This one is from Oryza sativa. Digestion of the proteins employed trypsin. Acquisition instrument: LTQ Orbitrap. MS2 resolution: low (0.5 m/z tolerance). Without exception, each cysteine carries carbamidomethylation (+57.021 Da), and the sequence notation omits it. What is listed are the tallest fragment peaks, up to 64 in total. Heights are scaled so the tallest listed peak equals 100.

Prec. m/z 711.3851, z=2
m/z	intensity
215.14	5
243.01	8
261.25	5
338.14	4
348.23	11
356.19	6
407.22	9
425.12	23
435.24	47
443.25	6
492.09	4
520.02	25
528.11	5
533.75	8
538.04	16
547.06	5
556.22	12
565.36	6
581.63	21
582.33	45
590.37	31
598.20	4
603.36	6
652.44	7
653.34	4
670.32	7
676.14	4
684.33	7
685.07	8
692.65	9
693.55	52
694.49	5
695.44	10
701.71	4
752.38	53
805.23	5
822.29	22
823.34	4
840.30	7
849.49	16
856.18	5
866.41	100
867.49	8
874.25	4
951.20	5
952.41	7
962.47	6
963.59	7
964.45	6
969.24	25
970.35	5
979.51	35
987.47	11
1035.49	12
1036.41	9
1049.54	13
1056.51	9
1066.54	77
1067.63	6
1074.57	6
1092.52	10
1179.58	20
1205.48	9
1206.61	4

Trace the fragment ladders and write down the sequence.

Precursor (2+) at m/z 711.3851: neutral mass 1420.756 Da.

Start at 19.018 (water plus a proton) and follow the y series from the C-terminus:
y2 261.25: +242.23 = a mass that would fit E + L/I, or K/Q + N
y4 435.24: +173.99 = a mass that would fit S + S
y5 582.33: +147.09 = F
y6 695.44: +113.11 = L/I
y7 752.38: +56.94 = G
y8 866.41: +114.03 = N
y9 979.51: +113.10 = L/I
y10 1066.54: +87.03 = S
y11 1179.58: +113.04 = L/I
The last y ion falls 242.18 short of MH+, which corresponds to a mass that would fit E + L/I, or K/Q + N

Stepping through the b ions from the N-terminus, beginning from a proton (1.007):
b ion 356.19: +355.18 = a stretch that the mass alone does not identify
b ion 443.25: +87.06 = S
b ion 556.22: +112.97 = L/I
b ion 670.32: +114.10 = N
b ion 987.47: +317.15 = a mass that would fit M + W
b ion 1074.57: +87.10 = S
From: last b ion; to: whole peptide (MH+ - H2O); difference: 329.18 = a stretch that the mass alone does not identify

Given the precursor mass, the b ion at 1074.57 and the y ion at 261.25 break bonds that are 86.95 apart: S

Reading, N- to C-terminus: {242.18}LSLNGLFSS{242.23} (unresolved stretches are given as masses). Read L as L or I.

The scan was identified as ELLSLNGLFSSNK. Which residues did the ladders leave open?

- EL: calculated 242.127, observed 242.18
- NK: calculated 242.138, observed 242.23
Calculated mass 1420.756 Da; observed 1420.756 Da.

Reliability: very high, 99%
Ion assignments:
| m/z | ion |
|---|---|
| 261.25 | y2 |
| 435.24 | y4 |
| 582.33 | y5 |
| 695.44 | y6 |
| 752.38 | y7 |
| 866.41 | y8 |
| 979.51 | y9 |
| 1066.54 | y10 |
| 533.75 | y10^2 |
| 1179.58 | y11 |
| 590.37 | y11^2 |
| 356.19 | b3 |
| 443.25 | b4 |
| 556.22 | b5 |
| 670.32 | b6 |
| 987.47 | b9 |
| 1074.57 | b10 |
| 849.49 | y8-NH3 |
| 962.47 | y9-NH3 |
| 1049.54 | y10-NH3 |
| 338.14 | b3-H2O |
| 652.44 | b6-H2O |
| 1056.51 | b10-H2O |
| 215.14 | a2 |
| 348.23 | y3 or y6^2 |
| 867.49 | y8 13C |
| 1067.63 | y10 13C |